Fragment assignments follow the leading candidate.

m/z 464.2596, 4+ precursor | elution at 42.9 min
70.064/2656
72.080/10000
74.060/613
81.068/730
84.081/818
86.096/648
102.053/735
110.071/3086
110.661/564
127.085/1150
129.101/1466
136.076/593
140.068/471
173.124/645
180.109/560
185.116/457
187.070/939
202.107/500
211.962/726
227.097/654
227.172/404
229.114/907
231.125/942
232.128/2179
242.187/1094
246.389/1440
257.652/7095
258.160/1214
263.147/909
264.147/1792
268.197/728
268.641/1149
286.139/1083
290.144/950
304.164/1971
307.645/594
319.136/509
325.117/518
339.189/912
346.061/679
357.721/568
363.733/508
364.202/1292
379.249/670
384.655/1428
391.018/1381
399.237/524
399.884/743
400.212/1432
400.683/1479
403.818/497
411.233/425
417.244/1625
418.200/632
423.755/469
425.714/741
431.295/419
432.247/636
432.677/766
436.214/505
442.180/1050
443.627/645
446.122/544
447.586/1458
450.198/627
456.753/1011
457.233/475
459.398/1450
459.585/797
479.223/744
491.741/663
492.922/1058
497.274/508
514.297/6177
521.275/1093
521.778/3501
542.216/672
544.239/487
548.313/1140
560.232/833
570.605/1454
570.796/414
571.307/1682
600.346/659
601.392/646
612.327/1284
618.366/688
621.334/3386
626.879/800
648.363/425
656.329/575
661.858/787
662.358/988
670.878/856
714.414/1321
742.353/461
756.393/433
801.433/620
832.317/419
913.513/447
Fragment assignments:
y2 +ER 304.164
y3 +I 417.244
y4 +P 514.297
y4^2 257.652
y6 +TV 714.414
b2 +LK 242.187
b3 +H 379.249
b3^3 127.085
b8^2 456.753
b9^2 +E 521.275
b11^2 +VT 621.334
b12^2 +V 670.878
b12^3 447.586
y3-H2O 399.237
y3-NH3 400.212
y4-NH3 497.274
b11-H2O^2 612.327
b12-H2O^2 661.858
b12-NH3^2 662.358
P immonium 70.064
V immonium 72.080
T immonium 74.060
K-NH3 immonium 84.081
L/I immonium 86.096
E immonium 102.053
H immonium 110.071
Best candidate: LKHPEAVHEVTVPIER (0.99)
PTMs: none
Chemical formula: C83H136N24O24
Theoretical neutral mass: 1853.0159 Da
Mass error: -3.6 ppm
Species: Haloferax mediterranei
Order not shown by the fragments: L1-K2, P4-H8, E15-R16

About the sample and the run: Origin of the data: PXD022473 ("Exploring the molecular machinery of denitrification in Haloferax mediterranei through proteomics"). The material is from Haloferax mediterranei ATCC 33500. Sample details: strain: R-4 (ATCC 33500); material: membrane fraction (detergent micelles); genotype: wild type; treatment: anaerobic with 50 mM nitrate (denitrifying); time: 6 days anaerobic incubation; medium: 20% salt water with 0.5% yeast extract; extract: Triton X-100 solubilised membrane proteins; method: reversed-phase peptide LC, positive ESI QTOF, Auto MS/MS. Proteins were subjected to digestion with trypsin. Dissociation method: CID.